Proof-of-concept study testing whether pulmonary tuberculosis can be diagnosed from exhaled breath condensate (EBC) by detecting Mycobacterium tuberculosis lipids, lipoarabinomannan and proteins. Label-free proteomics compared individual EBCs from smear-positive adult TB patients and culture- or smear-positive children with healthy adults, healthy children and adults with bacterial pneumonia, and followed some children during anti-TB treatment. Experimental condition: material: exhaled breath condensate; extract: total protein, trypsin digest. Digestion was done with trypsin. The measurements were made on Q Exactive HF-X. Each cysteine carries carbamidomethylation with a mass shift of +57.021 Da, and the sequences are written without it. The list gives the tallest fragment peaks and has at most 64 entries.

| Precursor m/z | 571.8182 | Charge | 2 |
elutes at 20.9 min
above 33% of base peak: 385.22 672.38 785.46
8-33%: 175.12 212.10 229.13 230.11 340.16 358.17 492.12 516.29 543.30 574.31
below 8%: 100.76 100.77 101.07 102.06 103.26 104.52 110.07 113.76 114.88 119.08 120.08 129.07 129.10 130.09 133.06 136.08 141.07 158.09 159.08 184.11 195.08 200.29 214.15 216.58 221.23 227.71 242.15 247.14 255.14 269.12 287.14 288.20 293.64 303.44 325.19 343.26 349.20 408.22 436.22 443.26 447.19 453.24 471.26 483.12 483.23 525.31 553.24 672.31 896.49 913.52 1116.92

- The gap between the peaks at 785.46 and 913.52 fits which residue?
  They sit 128.06 apart, and that matches glutamine (Q) (residue mass 128.06).

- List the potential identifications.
  AGTQIVGGVNAR
Posterior probability: 0.99

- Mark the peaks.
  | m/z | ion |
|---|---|
| 101.07 | a2 |
| 129.07 | b2 |
| 141.07 | int(GT-H2O) |
| 158.09 | y1-NH3 |
| 159.08 | int(GT) |
| 175.12 | y1 |
| 212.10 | b3-H2O |
| 214.15 | int(QI-CO) |
| 229.13 | y2-NH3 |
| 230.11 | b3 |
| 242.15 | int(QI) |
| 269.12 | int(GTQ-H2O) |
| 287.14 | int(GTQ) |
| 340.16 | b4-H2O |
| 358.17 | b4 |
| 443.26 | a5 |
| 453.24 | b5-H2O |
| 471.26 | b5 |
| 516.29 | y5 |
| 672.38 | y7 |
| 785.46 | y8 |
| 896.49 | y9-NH3 |
| 913.52 | y9 |

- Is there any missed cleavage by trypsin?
  No.